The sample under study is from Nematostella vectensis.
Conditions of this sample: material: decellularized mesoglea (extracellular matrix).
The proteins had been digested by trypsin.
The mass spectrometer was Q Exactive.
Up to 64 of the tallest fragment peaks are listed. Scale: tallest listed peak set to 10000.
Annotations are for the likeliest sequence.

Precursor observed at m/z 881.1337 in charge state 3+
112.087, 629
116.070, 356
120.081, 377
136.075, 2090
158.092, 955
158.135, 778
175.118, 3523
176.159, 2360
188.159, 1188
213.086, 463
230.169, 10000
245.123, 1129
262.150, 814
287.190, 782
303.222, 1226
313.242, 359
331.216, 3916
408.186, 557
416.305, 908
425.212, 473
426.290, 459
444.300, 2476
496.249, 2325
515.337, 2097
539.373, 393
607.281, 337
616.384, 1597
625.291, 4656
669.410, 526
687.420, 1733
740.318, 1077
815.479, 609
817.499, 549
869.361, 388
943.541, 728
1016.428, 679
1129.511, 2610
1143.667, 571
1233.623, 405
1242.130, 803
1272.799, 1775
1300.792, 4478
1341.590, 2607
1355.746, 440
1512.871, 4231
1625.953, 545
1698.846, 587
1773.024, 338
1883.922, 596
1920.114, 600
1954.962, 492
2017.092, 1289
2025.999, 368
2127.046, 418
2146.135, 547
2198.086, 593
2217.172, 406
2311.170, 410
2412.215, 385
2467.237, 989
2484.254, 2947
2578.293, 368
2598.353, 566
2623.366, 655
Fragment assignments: y1 = 175.12 | y2 = 262.15 | y3 = 425.21 | y4 = 496.25 | y5 = 625.29 | y6 = 740.32 | y7 = 869.36 | y8 = 1016.43 | y9 = 1129.51 | y11 = 1341.59 | y12 = 1698.85 | y14 = 1883.92 | y15 = 1954.96 | y16 = 2026.00 | y17 = 2127.05 | y18 = 2198.09 | y19 = 2311.17 | b1 = 331.22 | b2 = 444.30 | b3 = 515.34 | b4 = 616.38 | b5 = 687.42 | b7 = 815.48 | b8 = 943.54 | b9 = 1300.79 | b11 = 1512.87 | b12 = 1625.95 | b13 = 1773.02 | b15 = 2017.09 | b16 = 2146.14 | b17 = 2217.17 | y1-NH3 = 158.09 | y2-NH3 = 245.12 | y3-NH3 = 408.19 | y5-H2O = 607.28 | b2-H2O = 426.29 | b5-H2O = 669.41 | a1 = 303.22 | a2 = 416.31 | a9 = 1272.80 | int PD = 213.09 | Imm-R-NH3 = 112.09 | Imm-F = 120.08 | Imm-Y = 136.08 | intact tag = 230.17
Best match: [TMT6plex]-TIATAAGQK[TMT6plex]PDIFEDEAYSR
P(correct): 99%
PTMs: a TMT 6/10/11-plex tag on the N-terminus and a TMT 6/10/11-plex tag on K9
Formula: C111[13C]8H187N27[15N]2O38
Error: -0.3 ppm
Intensity explained: 82%
Backbone bonds with an ion: 18 of 19
Observed mass: 2640.379 Da
Stretches of unproven order: P10-D11